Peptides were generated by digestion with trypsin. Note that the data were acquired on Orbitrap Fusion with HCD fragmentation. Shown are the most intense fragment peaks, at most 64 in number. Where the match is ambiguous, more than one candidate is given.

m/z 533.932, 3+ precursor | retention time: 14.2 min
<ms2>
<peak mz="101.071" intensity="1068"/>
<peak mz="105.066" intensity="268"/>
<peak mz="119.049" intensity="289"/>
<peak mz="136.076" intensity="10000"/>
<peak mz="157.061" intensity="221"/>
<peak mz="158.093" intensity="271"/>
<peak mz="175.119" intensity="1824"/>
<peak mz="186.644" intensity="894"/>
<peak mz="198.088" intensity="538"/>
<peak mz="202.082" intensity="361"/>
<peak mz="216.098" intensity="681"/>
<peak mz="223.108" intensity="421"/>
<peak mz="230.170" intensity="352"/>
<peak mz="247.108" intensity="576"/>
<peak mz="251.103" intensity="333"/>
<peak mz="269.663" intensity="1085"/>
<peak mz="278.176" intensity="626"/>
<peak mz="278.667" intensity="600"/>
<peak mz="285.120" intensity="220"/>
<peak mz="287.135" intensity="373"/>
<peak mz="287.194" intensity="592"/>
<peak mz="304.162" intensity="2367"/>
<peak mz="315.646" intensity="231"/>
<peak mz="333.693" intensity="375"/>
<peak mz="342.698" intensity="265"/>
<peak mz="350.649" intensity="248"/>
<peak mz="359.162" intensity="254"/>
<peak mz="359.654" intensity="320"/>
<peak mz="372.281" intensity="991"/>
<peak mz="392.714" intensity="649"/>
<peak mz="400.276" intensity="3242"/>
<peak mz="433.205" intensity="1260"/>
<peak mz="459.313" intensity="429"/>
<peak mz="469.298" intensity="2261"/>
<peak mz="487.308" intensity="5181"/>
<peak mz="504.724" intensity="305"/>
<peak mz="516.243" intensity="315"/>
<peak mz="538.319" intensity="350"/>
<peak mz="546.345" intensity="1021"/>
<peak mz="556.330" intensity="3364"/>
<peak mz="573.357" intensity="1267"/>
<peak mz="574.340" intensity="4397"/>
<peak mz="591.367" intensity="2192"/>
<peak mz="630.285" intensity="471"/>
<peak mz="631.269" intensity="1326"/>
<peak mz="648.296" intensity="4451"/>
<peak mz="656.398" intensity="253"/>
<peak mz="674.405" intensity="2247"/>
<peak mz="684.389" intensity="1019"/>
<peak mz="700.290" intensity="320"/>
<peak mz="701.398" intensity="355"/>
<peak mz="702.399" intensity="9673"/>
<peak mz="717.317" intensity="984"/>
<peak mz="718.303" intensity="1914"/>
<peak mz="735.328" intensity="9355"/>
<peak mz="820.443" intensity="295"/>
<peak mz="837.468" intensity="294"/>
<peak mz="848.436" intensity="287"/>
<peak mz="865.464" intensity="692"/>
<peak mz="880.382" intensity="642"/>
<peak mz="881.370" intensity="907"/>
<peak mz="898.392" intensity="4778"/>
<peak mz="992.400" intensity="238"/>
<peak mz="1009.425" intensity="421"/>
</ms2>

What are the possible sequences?
(+229.16)-GISSQYSNTEER, probability 99%

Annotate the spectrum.
136.076 (imm Y), 702.399 (b5), 735.328 (y6), 487.308 (b3), 898.392 (y7), 648.296 (y5), 574.340 (b4), 556.330 (b4-H2O), 400.276 (b2), 304.162 (y2), 469.298 (b3-H2O), 674.405 (a5), 718.303 (y6-NH3), 175.119 (y1), 631.269 (y5-NH3), 433.205 (y3), 101.071 (imm Q), 546.345 (a4), 684.389 (b5-H2O), 372.281 (a2), 717.317 (y6-H2O), 881.370 (y7-NH3), 865.464 (b6), 216.098 (internal-SQ), 880.382 (y7-H2O), 287.194 (b1), 198.088 (internal-SQ-H2O), 630.285 (y5-H2O), 459.313 (a3), 223.108 (internal-YS-CO), 1009.425 (y8-NH3), 287.135 (y2-NH3), 202.082 (internal-SN), 230.170 (whole tag), 251.103 (internal-YS), 359.654 (y6-NH3²⁺), 516.243 (y4-H2O), 504.724 (y8-H2O²⁺), 837.468 (a6), 848.436 (b6-NH3), 158.093 (y1-NH3), 359.162 (y6-H2O²⁺), 315.646 (y5-H2O²⁺)

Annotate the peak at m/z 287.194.
Ion: b1. m/z: 287.194. Corresponds to the first residue (G), charge 1+.